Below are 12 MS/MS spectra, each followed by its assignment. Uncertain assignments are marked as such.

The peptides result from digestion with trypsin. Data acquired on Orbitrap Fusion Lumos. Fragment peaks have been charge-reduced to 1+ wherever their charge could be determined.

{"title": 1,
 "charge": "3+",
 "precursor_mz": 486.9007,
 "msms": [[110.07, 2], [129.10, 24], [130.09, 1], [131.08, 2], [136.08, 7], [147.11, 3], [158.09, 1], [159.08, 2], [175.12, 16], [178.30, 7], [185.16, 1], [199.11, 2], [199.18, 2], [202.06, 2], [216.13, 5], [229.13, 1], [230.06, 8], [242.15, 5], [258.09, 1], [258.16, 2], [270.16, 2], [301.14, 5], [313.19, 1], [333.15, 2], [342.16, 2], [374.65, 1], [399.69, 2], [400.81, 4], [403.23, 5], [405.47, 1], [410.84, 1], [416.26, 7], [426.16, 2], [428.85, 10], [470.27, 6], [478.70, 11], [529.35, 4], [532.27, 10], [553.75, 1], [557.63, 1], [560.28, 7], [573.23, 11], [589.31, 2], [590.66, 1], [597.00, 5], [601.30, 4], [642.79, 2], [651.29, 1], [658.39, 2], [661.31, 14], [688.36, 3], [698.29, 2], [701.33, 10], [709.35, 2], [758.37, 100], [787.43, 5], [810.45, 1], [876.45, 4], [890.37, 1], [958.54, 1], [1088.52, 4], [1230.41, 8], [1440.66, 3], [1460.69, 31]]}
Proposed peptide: no reliable match

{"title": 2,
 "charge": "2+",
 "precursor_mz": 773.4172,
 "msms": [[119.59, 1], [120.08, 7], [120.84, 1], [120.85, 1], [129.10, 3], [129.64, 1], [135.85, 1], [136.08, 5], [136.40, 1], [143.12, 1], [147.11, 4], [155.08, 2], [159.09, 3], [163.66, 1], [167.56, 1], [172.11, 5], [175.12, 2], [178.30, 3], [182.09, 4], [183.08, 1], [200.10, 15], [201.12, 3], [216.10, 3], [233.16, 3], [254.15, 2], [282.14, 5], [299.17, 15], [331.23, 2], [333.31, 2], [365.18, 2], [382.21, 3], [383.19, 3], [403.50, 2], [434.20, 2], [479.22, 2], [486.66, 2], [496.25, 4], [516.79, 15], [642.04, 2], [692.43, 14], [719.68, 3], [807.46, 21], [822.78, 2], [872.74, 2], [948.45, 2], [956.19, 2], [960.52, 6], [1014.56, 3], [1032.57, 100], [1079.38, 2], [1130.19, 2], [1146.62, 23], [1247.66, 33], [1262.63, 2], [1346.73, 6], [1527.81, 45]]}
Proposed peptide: QAVTNPQN(deam)TLFAIK
Confidence in the match: 98%
Elemental formula: C69H112N18O22
Monoisotopic mass: 1544.8199 Da
Mass error: -0.0 ppm
Labelled peaks: imm F at 120.08, y(1)-H2O at 129.10, y(1) at 147.11, a(2) at 172.11, b(2)-H2O at 182.09, b(2)-NH3 at 183.08, b(2) at 200.10, int. VT at 201.12, int. TN at 216.10, b(3)-NH3 at 282.14, b(3) at 299.17, y(3) at 331.23, b(4)-H2O at 382.21, b(4)-NH3 at 383.19, b(5)-H2O at 496.25, y(9)²⁺ at 516.79, y(6) at 692.43, y(7) at 807.46, y(9)-H2O at 1014.56, y(9) at 1032.57, y(10) at 1146.62, y(11) at 1247.66, y(12) at 1346.73

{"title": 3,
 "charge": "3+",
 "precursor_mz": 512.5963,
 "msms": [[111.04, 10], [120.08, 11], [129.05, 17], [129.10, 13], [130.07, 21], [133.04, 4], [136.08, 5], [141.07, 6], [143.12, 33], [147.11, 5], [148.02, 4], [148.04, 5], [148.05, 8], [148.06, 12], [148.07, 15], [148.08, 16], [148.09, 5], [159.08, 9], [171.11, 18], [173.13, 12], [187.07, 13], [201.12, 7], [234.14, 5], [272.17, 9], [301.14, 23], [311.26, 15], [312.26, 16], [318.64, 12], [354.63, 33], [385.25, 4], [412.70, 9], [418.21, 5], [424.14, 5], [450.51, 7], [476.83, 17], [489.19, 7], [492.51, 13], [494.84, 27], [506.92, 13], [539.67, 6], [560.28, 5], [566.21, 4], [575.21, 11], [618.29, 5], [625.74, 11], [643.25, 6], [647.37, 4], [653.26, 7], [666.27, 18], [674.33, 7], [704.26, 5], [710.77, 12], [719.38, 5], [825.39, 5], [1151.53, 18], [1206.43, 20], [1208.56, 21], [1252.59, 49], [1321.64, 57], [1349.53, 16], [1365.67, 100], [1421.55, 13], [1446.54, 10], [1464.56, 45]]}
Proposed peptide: unidentified

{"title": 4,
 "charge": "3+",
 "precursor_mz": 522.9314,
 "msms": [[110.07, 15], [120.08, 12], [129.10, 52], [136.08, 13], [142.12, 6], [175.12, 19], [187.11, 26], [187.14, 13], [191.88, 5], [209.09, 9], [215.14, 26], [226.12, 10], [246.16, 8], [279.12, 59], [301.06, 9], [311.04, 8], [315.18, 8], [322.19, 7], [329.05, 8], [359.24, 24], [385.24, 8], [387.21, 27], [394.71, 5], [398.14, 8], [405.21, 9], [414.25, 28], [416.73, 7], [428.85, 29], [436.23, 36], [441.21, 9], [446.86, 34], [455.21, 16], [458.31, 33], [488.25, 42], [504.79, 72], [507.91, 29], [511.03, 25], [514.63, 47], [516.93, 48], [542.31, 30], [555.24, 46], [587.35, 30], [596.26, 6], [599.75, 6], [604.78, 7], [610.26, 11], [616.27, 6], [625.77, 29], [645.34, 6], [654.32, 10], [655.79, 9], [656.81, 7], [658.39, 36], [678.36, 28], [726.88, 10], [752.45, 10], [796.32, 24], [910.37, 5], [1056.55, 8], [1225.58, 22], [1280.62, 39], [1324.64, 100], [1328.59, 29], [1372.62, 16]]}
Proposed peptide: NKVTDAEIAEVLAR and a calcium ion in place of two protons (+37.947 Da), position not fixed by the fragments
Confidence in the match: 90%
Labelled peaks: y(1) at 175.12, b(2)-NH3 at 226.12, y(2) at 246.16, y(3) at 359.24, b(8)²⁺ at 455.21, y(4) at 458.31, precursor-H2O³⁺ at 516.93, b(10)²⁺ at 555.24, y(5) at 587.35, b(11)-NH3²⁺ at 596.26, b(11)²⁺ at 604.78, y(12)-NH3²⁺ at 654.32, y(6) at 658.39, y(13)²⁺ at 726.88, b(7) at 796.32, y(11) at 1225.58, y(12) at 1324.64

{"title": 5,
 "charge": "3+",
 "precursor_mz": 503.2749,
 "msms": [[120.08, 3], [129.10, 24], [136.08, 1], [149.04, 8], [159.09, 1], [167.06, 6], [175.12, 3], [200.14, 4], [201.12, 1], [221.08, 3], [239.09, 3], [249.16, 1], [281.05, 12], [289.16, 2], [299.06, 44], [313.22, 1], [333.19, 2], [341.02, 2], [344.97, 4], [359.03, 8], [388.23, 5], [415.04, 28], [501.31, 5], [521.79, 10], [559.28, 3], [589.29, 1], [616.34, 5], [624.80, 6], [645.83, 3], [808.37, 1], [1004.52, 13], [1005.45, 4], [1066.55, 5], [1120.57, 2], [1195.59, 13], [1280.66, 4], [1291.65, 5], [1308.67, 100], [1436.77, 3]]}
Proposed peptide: AKLESLVEDLVNR, carrying a sodium ion in place of a proton (+21.982 Da) at an undetermined site
Confidence in the match: 90%
Labelled peaks: y(1) at 175.12, b(2) at 200.14, int. SL at 201.12, y(2) at 289.16, b(3) at 313.22, y(3) at 388.23, y(4) at 501.31, y(10)-H2O²⁺ at 589.29, y(5) at 616.34, y(11)-H2O²⁺ at 645.83, y(9) at 1066.55, b(10) at 1120.57, y(10) at 1195.59, y(11)-NH3 at 1291.65, y(11) at 1308.67, y(12) at 1436.77

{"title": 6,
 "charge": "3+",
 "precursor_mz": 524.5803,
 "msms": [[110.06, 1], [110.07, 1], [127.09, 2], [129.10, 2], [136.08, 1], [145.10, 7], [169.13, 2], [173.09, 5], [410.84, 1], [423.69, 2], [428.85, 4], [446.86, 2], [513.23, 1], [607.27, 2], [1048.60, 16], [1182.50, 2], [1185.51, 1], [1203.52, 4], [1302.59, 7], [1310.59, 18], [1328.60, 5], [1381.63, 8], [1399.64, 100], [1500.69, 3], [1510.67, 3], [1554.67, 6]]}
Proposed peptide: ATPVELDFSQVEKA and a calcium ion in place of two protons (+37.947 Da), position not fixed by the fragments
Confidence in the match: 40%
Labelled peaks: a(2) at 145.10, b(2) at 173.09, y(10)-H2O at 1185.51, y(10) at 1203.52, y(11) at 1302.59, y(12)-H2O at 1381.63, y(12) at 1399.64, y(13) at 1500.69

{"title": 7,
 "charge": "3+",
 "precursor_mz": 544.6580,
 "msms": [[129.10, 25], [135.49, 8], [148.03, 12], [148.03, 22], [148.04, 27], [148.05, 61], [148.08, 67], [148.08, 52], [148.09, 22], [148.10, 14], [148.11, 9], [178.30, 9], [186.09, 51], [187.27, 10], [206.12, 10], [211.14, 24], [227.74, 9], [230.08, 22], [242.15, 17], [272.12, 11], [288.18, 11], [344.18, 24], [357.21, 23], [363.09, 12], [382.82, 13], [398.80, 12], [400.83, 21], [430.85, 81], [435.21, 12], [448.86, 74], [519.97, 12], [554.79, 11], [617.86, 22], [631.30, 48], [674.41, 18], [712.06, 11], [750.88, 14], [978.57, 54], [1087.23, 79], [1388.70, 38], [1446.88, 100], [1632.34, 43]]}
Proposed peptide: GQVLAK(cam)PGTIKPHTK
Confidence in the match: 40%
Labelled peaks: y(1)-H2O at 129.10, b(2) at 186.09, y(11)²⁺ at 617.86, y(12)²⁺ at 674.41, y(9) at 978.57, y(13) at 1446.88

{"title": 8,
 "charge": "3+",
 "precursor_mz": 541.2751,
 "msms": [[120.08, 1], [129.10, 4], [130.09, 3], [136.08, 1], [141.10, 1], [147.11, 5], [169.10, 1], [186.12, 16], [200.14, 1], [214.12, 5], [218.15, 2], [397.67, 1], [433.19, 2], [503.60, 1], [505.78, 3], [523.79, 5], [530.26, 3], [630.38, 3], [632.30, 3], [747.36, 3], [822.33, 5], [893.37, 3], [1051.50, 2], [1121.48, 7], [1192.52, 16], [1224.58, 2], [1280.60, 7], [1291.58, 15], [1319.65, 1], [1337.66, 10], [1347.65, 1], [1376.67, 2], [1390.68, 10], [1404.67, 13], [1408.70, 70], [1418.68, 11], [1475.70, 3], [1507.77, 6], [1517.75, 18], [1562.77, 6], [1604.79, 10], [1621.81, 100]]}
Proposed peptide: NVALEEQAVEAVLAK, carrying a calcium ion in place of two protons (+37.947 Da) at an undetermined site
Confidence in the match: 90%
Labelled peaks: y(1)-H2O at 129.10, y(1)-NH3 at 130.09, y(1) at 147.11, a(2) at 186.12, y(2)-H2O at 200.14, b(2) at 214.12, y(2) at 218.15, y(6) at 630.38, b(7) at 822.33, b(8) at 893.37, b(10) at 1121.48, b(11) at 1192.52, y(11) at 1224.58, b(12) at 1291.58, y(12)-H2O at 1319.65, y(12) at 1337.66, a(13) at 1376.67, y(13)-H2O at 1390.68, b(13) at 1404.67, y(13) at 1408.70, b(14) at 1475.70, y(14) at 1507.77, precursor at 1621.81

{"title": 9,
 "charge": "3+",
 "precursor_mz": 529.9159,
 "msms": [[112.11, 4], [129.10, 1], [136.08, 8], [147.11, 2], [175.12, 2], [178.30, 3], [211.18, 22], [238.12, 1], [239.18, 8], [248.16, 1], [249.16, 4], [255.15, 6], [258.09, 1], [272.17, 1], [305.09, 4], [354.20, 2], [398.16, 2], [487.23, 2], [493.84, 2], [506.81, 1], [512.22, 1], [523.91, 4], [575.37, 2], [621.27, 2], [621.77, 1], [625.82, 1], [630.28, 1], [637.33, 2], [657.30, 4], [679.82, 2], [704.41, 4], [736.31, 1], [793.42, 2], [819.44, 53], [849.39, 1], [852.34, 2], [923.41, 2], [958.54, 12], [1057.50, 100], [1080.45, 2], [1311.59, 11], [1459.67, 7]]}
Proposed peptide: GATVELADGVEGYLR and a calcium ion in place of two protons (+37.947 Da), position not fixed by the fragments
Confidence in the match: 40%
Labelled peaks: imm Y at 136.08, y(1) at 175.12, y(13)³⁺ at 487.23, precursor-H2O³⁺ at 523.91, y(11)-H2O²⁺ at 621.27, y(11)-NH3²⁺ at 621.77, y(11)²⁺ at 630.28, y(5) at 637.33, y(12)²⁺ at 679.82, y(7) at 793.42, b(9) at 852.34, b(11) at 1080.45, y(13) at 1459.67

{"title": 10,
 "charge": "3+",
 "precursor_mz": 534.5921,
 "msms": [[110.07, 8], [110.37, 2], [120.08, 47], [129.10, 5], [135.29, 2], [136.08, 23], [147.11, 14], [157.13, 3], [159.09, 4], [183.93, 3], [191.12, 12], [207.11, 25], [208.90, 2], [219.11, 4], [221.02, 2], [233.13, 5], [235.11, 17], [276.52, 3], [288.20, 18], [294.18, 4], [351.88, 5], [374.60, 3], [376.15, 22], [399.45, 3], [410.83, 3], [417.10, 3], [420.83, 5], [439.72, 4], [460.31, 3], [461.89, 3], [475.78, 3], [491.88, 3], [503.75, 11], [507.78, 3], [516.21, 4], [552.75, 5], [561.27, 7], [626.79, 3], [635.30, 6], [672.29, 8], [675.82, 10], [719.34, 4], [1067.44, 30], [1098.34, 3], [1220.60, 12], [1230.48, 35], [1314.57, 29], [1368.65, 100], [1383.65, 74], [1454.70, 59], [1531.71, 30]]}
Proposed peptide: FAYVDILQNPDIR plus a calcium ion in place of two protons (+37.947 Da), site not determined
Confidence in the match: 80%
Labelled peaks: imm F at 120.08, imm Y at 136.08, a(2) at 191.12, int. AY-CO at 207.11, b(2) at 219.11, int. AY at 235.11, y(2) at 288.20, y(11)³⁺ at 461.89, y(8)²⁺ at 503.75, y(9)-NH3²⁺ at 552.75, y(9)²⁺ at 561.27, y(12)-NH3²⁺ at 719.34, y(10) at 1220.60, b(11) at 1314.57, y(11) at 1383.65, y(12) at 1454.70

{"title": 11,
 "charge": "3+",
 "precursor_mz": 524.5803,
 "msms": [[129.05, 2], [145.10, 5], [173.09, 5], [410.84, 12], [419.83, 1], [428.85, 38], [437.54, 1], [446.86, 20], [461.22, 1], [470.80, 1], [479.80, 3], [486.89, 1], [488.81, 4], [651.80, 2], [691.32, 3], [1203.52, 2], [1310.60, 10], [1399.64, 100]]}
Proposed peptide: ATPVELDFSQVEKA, carrying a calcium ion in place of two protons (+37.947 Da) at an undetermined site
Confidence in the match: 40%
Labelled peaks: a(2) at 145.10, b(2) at 173.09, y(11)²⁺ at 651.80, y(12)-H2O²⁺ at 691.32, y(10) at 1203.52, y(12) at 1399.64

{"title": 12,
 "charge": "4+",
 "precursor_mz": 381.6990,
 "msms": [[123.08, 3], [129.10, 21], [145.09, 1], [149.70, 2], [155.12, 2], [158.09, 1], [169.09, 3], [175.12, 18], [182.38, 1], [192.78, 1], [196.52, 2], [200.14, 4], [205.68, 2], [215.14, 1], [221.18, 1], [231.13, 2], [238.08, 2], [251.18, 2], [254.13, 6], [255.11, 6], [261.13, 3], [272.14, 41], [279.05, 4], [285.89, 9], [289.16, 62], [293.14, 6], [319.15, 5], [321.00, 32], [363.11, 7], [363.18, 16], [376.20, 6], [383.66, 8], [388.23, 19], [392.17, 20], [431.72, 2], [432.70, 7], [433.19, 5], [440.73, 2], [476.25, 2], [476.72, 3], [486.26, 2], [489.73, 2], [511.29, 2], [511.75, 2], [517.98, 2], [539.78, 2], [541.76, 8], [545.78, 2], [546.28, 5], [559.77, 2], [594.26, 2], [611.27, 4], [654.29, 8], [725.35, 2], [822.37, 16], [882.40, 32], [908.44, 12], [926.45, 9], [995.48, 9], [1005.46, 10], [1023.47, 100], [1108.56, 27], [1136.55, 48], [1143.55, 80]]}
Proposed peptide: AKLESLVEDLVNR and a calcium ion in place of two protons (+37.947 Da), position not fixed by the fragments
Confidence in the match: 90%
Labelled peaks: y(2)²⁺ at 145.09, y(1)-NH3 at 158.09, y(1) at 175.12, b(2) at 200.14, y(2)-NH3 at 272.14, y(2) at 289.16, y(6)-NH3²⁺ at 383.66, y(3) at 388.23, y(6)²⁺ at 392.17, y(7)-H2O²⁺ at 432.70, y(7)-NH3²⁺ at 433.19, y(8)-NH3²⁺ at 489.73, b(5)-H2O at 511.29, y(9)²⁺ at 541.76, b(10)-H2O²⁺ at 559.77, y(5) at 654.29, y(7) at 882.40, y(8) at 995.48, b(9)-H2O at 1005.46, b(9) at 1023.47, a(10) at 1108.56, b(10) at 1136.55